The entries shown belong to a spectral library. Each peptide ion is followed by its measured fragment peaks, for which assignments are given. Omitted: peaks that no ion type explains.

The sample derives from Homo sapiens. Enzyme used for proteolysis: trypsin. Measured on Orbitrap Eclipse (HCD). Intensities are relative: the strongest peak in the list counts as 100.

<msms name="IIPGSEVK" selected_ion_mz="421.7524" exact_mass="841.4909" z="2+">
<m_z>129.102 130.086 147.112 199.180 227.175 246.183 308.667 462.258 519.273 616.329</m_z>
<intensity>37.65 11.58 27.49 69.78 10.82 12.82 43.24 7.52 18.16 100.00</intensity>
<ion>"y1-H2O" "y1-NH3" "y1" "a2" "b2" "y2" "y6(2+)" "y4" "y5" "y6"</ion>
</msms>
ID confidence: 0.98

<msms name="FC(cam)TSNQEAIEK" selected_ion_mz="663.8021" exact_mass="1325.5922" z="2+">
<m_z>120.080 129.102 147.112 308.106 460.284 831.421 918.445 1019.497</m_z>
<intensity>100.00 60.89 31.70 22.62 26.63 26.92 45.94 73.14</intensity>
<ion>"imm. F" "y1-H2O" "y1" "b2" "y4" "y7" "y8" "y9"</ion>
</msms>
ID confidence: 0.99

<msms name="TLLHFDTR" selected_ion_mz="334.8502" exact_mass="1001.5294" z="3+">
<m_z>120.080 187.144 197.128 276.166 338.163 391.193 400.160 538.258 675.318</m_z>
<intensity>100.00 35.43 7.70 53.64 33.78 6.99 7.97 28.09 10.31</intensity>
<ion>"imm. F" "a2" "b2-H2O" "y2" "y5(2+)" "y3" "internal HFD" "y4" "y5"</ion>
</msms>
ID confidence: 0.98